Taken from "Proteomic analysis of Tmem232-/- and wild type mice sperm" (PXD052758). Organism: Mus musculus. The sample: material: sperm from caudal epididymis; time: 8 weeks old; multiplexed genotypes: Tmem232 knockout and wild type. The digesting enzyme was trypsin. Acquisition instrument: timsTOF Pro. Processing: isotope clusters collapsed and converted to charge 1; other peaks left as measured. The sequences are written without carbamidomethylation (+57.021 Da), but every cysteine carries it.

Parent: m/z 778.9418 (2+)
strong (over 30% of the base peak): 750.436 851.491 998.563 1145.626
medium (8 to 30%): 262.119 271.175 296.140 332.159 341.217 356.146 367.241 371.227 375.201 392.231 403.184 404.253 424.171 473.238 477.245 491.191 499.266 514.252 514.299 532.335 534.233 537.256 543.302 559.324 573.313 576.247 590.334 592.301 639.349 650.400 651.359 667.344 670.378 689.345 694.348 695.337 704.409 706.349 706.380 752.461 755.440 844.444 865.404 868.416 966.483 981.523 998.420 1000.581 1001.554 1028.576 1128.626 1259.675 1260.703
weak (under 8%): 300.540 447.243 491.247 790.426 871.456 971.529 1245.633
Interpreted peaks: y6 at 750.436 | y7 at 851.491 | y8 at 998.563 | y9 at 1145.626 | y9^2 at 573.313 | y10 at 1259.675 | b5 at 559.324 | b6 at 706.380 | y3-H2O at 371.227 | y8-NH3 at 981.523 | b7-NH3 at 790.426 | internal-LLN at 341.217 | internal-LNF at 375.201 | internal-TLFE at 491.247
Call: ALLNFFTTLFELK
Conf.: good
Competing matches: none
PTMs: none | Theoretical neutral mass: 1555.8650 Da | Bonds covered: 5 of 12 | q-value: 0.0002 | Taxon: Mus musculus | Order not shown by the fragments: A1-L3, T8-K13